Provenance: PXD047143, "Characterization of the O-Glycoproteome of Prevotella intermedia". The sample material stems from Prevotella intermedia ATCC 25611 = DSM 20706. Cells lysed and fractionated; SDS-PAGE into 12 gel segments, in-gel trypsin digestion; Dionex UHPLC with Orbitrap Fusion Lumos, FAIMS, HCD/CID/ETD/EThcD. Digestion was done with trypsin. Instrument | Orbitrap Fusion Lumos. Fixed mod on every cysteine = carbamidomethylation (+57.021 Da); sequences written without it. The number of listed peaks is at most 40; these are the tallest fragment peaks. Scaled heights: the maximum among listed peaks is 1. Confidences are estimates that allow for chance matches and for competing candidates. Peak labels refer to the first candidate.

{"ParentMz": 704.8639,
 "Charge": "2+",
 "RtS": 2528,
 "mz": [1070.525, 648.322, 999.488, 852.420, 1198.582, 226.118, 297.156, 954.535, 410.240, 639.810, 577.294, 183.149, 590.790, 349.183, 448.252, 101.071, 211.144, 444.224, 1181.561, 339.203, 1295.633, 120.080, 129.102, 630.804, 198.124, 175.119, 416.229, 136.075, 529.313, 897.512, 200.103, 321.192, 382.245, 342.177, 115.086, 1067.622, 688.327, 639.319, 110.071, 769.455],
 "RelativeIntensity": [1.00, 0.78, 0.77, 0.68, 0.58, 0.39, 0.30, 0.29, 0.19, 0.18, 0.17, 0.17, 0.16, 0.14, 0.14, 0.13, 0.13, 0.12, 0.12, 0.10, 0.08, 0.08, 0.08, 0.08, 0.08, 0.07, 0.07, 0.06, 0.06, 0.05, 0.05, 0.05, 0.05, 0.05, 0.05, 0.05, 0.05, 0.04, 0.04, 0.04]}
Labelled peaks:
Imm-Q	101.071
Imm-F	120.080
y(1)	175.119
a(2)	183.149
int(PQ-CO)	198.124
int(QA)	200.103
b(2)	211.144
int(PQ)	226.118
int(PQA)	297.156
b(3)-H2O	321.192
b(3)	339.203
y(3)	349.183
a(4)	382.245
b(4)	410.240
int(PQAF)	444.224
y(4)	448.252
y(5)	577.294
y(10)-H2O²⁺	590.790
y(11)-H2O²⁺	639.319
y(11)-NH3²⁺	639.810
y(11)²⁺	648.322
y(6)-NH3	688.327
y(7)	852.420
y(8)	999.488
y(9)	1070.525
y(10)-NH3	1181.561
y(10)	1198.582
y(11)	1295.633
Top hit: LPQAFFQEVSSR [very strong]
Modifications: none; Calculated mass: 1407.7147 Da; Precursor mass error: -1.0 ppm; Bonds covered: 9 of 11; Species: Prevotella intermedia; Order taken from the database: F6-Q7
Probable co-eluting peptide: AGVNIGGASPLSIPR (2+, m/z 704.90): b(4) 342.177, y(7) 769.455, y(9) 897.512, y(10) 954.535, y(11) 1067.622